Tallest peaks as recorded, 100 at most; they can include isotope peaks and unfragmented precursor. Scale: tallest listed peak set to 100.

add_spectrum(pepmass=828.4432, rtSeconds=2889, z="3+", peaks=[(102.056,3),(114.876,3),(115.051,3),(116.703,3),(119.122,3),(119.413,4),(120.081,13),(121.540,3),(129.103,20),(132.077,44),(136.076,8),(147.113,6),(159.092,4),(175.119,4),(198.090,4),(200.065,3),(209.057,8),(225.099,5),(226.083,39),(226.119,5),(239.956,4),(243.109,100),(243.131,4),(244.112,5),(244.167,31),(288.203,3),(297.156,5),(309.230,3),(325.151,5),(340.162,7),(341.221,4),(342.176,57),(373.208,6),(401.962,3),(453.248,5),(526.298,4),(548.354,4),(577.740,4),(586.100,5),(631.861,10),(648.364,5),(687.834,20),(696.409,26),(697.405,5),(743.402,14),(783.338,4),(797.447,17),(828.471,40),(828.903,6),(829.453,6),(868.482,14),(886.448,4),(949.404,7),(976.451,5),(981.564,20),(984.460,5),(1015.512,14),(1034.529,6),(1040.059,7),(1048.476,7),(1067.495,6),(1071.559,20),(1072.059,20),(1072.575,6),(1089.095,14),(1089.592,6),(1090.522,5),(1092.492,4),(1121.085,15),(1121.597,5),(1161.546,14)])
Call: NQVLATYM(ox)SHELVLATPQNLPK (prob. 90%)
Formula: C110H179N29O34S; Mass error: +7.6 ppm; Share of listed intensity explained: 58%; Source protein: BCL-6 corepressor-like protein 1 (BCORL1, Q5H9F3); Location: 984-1005; Order not shown by the fragments: N1-Q2, L4-A5, T6-H10, E11-V13, P17-L20
Peak annotations: 102.06 -> E immonium; 129.10 -> y1-H2O; 136.08 -> Y immonium; 147.11 -> y1; 225.10 -> b2-H2O; 226.08 -> b2-NH3; 226.12 -> PQ internal; 243.11 -> b2; 243.13 -> EL internal; 244.11 -> b2 isotope; 244.17 -> y2; 325.15 -> b3-NH3; 340.16 -> PQN internal; 342.18 -> b3; 453.25 -> PQNL internal; 526.30 -> b5; 696.41 -> y6; 797.45 -> y7; 868.48 -> y8; 981.56 -> y9; 1071.56 -> y19^2; 1072.06 -> y19^2 isotope; 1089.10 -> y20-CH4SO^2; 1089.59 -> y20-CH4SO^2 isotope; 1121.09 -> y20^2; 1161.55 -> b10

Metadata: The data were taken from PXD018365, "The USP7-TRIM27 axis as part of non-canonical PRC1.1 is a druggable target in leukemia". Sample species: Homo sapiens. GFP-Trap pull-downs from K562 nuclear extracts; short NuPAGE run, single-slice in-gel trypsin digestion; nano-LC C18 (50 cm) 90 min gradient on Q Exactive Plus, data-dependent top-10 HCD; MaxQuant LFQ/iBAQ. Sample details: strain: K562; genotype: expressing GFP-RING1B; treatment: vehicle (DMSO); extract: GFP-Trap pull-down. Digestion: trypsin. Fragmentation method: HCD.